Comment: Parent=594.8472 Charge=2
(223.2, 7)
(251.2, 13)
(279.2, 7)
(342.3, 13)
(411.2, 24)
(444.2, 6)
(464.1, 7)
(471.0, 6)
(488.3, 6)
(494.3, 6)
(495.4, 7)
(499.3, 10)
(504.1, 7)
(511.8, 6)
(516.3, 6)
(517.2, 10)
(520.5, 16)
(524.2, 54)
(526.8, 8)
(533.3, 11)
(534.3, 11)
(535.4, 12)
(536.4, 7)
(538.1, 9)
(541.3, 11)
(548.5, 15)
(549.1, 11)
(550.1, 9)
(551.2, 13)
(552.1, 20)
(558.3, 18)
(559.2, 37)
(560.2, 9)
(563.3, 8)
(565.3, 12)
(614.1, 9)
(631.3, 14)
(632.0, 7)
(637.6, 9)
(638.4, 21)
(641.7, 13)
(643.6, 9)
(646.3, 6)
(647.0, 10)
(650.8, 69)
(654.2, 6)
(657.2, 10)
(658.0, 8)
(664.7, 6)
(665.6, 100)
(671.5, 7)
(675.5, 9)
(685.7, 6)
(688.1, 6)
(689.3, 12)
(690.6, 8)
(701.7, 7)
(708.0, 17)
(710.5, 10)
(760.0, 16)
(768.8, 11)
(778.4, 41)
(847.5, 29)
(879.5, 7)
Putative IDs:
1) DLLPLLLTSFG	secure, 99%
Modifications: none
Molecular formula: C57H93N11O16
Theoretical neutral mass: 1187.6802 Da
Mass error: -0.3 ppm
Bonds covered: 6 of 10
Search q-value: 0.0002
Protein: eIF-2-alpha kinase activator gcn1 (gcn1, Q10105)
Residues: 1443-1453
Species: Schizosaccharomyces pombe
Order taken from the database: D1-L3, P4-L5, F10-G11
Peak annotations:
* 223.2 = y2
* 342.3 = b3
* 411.2 = y4
* 524.2 = y5
* 534.3 = b5-H2O
* 552.1 = b5
* 665.6 = b6
* 778.4 = b7
* 847.5 = y8
* 879.5 = b8

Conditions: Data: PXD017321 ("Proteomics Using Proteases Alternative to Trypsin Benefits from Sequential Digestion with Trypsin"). The specimen is from Schizosaccharomyces pombe OY26. Experimental condition: strain: oy26; material: whole cell lysate; extract: in-gel digest with AspN. The protein sample was treated with Asp-N for digestion. Fragment spectra were generated by CID and measured on LTQ Orbitrap Elite. MS2 resolution: low (0.5 m/z tolerance).